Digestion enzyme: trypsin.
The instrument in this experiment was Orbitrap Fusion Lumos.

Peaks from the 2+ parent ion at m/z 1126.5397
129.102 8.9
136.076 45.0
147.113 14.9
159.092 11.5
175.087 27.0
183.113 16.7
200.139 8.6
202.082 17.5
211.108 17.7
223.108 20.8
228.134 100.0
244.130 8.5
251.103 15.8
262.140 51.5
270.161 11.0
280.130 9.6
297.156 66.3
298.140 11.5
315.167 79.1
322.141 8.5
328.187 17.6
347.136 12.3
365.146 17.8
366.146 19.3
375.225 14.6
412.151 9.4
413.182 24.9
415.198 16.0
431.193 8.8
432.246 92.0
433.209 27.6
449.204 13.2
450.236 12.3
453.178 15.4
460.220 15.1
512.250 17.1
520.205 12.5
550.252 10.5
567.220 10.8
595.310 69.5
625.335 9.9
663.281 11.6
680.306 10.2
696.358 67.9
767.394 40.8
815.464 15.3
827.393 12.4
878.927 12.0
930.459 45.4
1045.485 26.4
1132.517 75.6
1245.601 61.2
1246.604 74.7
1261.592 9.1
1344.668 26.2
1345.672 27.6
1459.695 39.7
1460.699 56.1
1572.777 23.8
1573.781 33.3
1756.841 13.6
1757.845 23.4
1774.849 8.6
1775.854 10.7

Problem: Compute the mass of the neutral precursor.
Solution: The m/z less the proton mass (1.00728), all multiplied by 2, is 2251.065 Da.

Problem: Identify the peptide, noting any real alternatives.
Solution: LNSYW[Oxidation]LDVLSDYATYGIDK (0.90)

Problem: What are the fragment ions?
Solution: y(1)-H2O = 129.102; immonium Y = 136.076; y(1) = 147.113; immonium W = 159.092; a(2) = 200.139; internal NS = 202.082; b(2)-NH3 = 211.108; internal SY-CO = 223.108; b(2) = 228.134; y(2)-H2O = 244.130; internal SY = 251.103; y(2) = 262.140; b(3)-H2O = 297.156; b(3)-NH3 = 298.140; b(3) = 315.167; internal TYG = 322.141; internal LDV = 328.187; internal NSY-H2O = 347.136; internal NSY = 365.146; internal YW[Oxidation] = 366.146; y(3) = 375.225; internal W[Oxidation]LD = 431.193; y(4) = 432.246; internal YGID = 449.204; internal SYW[Oxidation] = 453.178; b(4)-H2O = 460.220; internal NSYW[Oxidation] = 567.220; y(5) = 595.310; b(5)-NH3 = 663.281; b(5) = 680.306; y(6) = 696.358; y(7) = 767.394; y(15)-H2O++ = 878.927; y(8) = 930.459; y(9) = 1045.485; y(10) = 1132.517; y(11) = 1245.601; y(11) isotope = 1246.604; y(12) = 1344.668; y(12) isotope = 1345.672; y(13) = 1459.695; y(13) isotope = 1460.699; y(14) = 1572.777; y(14) isotope = 1573.781; y(15)-H2O = 1756.841; y(15)-H2O isotope = 1757.845; y(15) = 1774.849; y(15) isotope = 1775.854

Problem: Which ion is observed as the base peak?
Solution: The signal at m/z 228.134 corresponds to b(2), namely the first 2 residues (LN), charge 1+.

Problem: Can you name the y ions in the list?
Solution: y1, y2, y3, y4, y5, y6, y7, y8, y9, y10, y11, y12, y13, y14 and y15.

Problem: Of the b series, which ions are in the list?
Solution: b2, b3 and b5.